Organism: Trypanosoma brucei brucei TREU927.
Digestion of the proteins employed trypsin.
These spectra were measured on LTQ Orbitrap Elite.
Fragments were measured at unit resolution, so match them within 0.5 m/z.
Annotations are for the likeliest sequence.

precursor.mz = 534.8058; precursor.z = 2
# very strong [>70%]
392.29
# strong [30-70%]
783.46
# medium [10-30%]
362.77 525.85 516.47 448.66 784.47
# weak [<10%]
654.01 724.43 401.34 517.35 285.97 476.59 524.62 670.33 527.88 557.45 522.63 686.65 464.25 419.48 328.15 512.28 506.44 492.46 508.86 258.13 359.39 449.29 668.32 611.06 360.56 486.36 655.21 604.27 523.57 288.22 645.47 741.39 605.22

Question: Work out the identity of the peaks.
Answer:
y2 288.22
y3 401.34
y5 557.45
y7 783.46
y7++ 392.29
y8++ 448.66
b5 512.28
b7 668.32
a3 258.13
parent-H2O++ 525.85
y7 isotope 784.47

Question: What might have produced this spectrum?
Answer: GDIPEGVILR, 0.99

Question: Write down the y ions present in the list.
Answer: y2, y3, y5, y7 and y8.

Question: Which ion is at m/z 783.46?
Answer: The ion y7 accounts for m/z 783.46: the last 7 residues (PEGVILR), charge 1+.

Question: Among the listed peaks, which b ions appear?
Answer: b5 and b7.

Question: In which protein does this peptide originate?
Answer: RNA-editing substrate-binding complex 6 protein domain-containing protein (Tb11.02.5390, Q384R6), residues 382 to 391.